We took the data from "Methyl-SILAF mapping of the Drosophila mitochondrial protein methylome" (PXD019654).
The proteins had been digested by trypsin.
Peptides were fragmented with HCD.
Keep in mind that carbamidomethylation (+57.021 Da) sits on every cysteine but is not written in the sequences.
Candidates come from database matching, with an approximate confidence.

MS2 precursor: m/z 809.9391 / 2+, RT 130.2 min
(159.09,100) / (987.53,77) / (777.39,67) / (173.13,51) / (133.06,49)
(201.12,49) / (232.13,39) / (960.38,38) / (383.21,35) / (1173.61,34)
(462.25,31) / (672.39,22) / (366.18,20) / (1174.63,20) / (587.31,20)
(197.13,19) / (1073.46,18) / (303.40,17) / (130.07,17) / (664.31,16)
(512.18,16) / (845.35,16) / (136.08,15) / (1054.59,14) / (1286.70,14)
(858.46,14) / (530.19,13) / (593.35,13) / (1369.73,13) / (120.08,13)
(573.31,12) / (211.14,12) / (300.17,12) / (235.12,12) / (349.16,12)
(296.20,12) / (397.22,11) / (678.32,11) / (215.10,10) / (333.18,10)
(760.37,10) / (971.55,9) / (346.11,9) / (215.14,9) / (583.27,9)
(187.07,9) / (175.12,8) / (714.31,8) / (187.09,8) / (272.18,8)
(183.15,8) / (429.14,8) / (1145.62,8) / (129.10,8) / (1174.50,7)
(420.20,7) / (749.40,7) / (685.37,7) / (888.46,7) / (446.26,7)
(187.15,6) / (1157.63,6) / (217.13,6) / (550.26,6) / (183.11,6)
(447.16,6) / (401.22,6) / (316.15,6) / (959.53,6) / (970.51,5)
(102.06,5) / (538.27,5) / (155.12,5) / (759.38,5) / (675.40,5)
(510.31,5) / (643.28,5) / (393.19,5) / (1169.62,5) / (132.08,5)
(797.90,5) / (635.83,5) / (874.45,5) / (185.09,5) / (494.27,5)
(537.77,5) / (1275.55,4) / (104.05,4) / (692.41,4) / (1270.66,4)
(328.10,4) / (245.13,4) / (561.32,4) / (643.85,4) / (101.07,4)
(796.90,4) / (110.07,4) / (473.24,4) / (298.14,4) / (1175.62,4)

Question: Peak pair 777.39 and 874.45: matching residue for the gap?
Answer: A residue mass of 97.05, that of proline (P), matches the observed gap of 97.06.

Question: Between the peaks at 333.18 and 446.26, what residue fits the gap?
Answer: Subtraction gives 113.08, which matches the residue mass of leucine or isoleucine (L/I) (113.08).

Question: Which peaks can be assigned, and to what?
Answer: 133.06 -> y1 | 232.13 -> y2 | 333.18 -> y3 | 446.26 -> y4 | 201.12 -> b2 | 316.15 -> b3 | 550.26 -> b5 | 664.31 -> b6 | 777.39 -> b7 | 874.45 -> b8 | 987.53 -> b9 | 494.27 -> b9^2 | 1173.61 -> b10 | 587.31 -> b10^2 | 1286.70 -> b11 | 643.85 -> b11^2 | 215.10 -> y2-NH3 | 183.11 -> b2-H2O | 298.14 -> b3-H2O | 759.38 -> b7-H2O | 760.37 -> b7-NH3 | 970.51 -> b9-NH3 | 1369.73 -> b12-H2O | 685.37 -> b12-H2O^2 | 173.13 -> a2 | 749.40 -> a7 | 959.53 -> a9 | 1145.62 -> a10 | 183.15 -> internal LP-CO | 187.15 -> internal LT-CO | 197.13 -> internal LT-H2O | 211.14 -> internal LP | 215.14 -> internal LT | 235.12 -> internal PH | 272.18 -> internal LW-CO | 300.17 -> internal LW | 349.16 -> internal PHN | 383.21 -> internal WLT-H2O | 397.22 -> internal PLW | 401.22 -> internal WLT | 462.25 -> internal PHNL | 510.31 -> internal LPLW | 672.39 -> internal PHNLPL | 110.07 -> imm. H | 159.09 -> imm. W

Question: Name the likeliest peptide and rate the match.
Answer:
1. VTDPHNLPLWLTVN 99%

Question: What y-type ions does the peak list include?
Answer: y1, y2, y3 and y4.

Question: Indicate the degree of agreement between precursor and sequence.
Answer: Referenced to the computed m/z of 809.9330, the error is +7.5 ppm.

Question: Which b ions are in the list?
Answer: b2, b3, b5, b6, b7, b8, b9, b10 and b11.